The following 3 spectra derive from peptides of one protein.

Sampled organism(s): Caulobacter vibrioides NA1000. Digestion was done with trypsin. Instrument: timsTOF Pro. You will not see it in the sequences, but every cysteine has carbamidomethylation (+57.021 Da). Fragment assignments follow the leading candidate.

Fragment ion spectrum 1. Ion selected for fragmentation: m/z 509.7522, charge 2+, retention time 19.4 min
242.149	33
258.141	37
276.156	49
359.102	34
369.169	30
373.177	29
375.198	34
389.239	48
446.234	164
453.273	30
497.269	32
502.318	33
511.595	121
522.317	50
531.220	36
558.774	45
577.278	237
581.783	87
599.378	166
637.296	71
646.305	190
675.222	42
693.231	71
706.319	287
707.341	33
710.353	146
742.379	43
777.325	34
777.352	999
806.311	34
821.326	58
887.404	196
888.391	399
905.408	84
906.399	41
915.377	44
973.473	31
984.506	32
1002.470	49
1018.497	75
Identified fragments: y3+ 375.198; y4+ 446.234; y5+ 577.278; y6+ 706.319; y7+ 777.352; y8+ 905.408; b2+ 242.149; y8-H2O+ 887.404; y8-NH3+ 888.391; precursor+ 1018.497
Peptide matches:
#1 IQAEMAEAR (prob. 99%)

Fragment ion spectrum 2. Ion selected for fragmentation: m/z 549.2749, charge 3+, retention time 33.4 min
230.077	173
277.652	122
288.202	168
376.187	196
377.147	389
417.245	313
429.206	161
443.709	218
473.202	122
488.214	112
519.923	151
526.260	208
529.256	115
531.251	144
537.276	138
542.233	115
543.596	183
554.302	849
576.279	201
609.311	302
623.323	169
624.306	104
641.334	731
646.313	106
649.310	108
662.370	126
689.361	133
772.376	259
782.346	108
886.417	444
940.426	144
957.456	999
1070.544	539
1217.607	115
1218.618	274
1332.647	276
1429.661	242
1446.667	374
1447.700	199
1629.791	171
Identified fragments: y2+ 288.202; y3+ 417.245; y4+ 554.302; y4++ 277.652; y5+ 641.334; y6+ 772.376; y7+ 886.417; y7++ 443.709; y8+ 957.456; y9+ 1070.544; y10+ 1217.607; y10++ 609.311; y11+ 1332.647; y12+ 1446.667; b4+ 429.206; b5+ 576.279; b6+ 689.361; y4-NH3+ 537.276; y5-H2O+ 623.323; y5-NH3+ 624.306; y8-NH3+ 940.426; y12-NH3+ 1429.661; precursor-NH3+++ 543.596; int. ND 230.077; int. DFL 376.187; int. NDF 377.147
Peptide matches:
#1 AKNDFLANMSHEIR (prob. 99%)

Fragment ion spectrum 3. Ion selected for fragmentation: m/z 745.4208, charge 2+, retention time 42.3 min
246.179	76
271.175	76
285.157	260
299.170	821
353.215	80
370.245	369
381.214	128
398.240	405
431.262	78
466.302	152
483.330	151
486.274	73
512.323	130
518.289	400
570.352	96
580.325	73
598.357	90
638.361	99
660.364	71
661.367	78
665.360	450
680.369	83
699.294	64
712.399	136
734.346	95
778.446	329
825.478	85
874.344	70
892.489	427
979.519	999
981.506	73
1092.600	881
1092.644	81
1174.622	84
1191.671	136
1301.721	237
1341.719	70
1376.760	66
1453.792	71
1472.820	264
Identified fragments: y2+ 246.179; y4+ 431.262; y5+ 518.289; y6+ 665.360; y7+ 778.446; y8+ 892.489; y9+ 979.519; y10+ 1092.600; y11+ 1191.671; y12++ 660.364; y13+ 1376.760; b3+ 299.170; b4+ 398.240; b6+ 598.357; b7+ 712.399; b8+ 825.478; y12-H2O+ 1301.721; y13-NH3++ 680.369; b4-NH3+ 381.214; a3+ 271.175; a4+ 370.245; int. GQV 285.157
Peptide matches:
#1 IGQVLSNLFSNAVK (prob. 99%)

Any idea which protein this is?
Sensory/regulatory protein RpfC (CCNA_02752, A0A0H3CD08).

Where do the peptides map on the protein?
IQAEMAEAR (303-311), AKNDFLANMSHEIR (320-333), IGQVLSNLFSNAVK (437-450).

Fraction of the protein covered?
37 of the 690 residues, or 5%.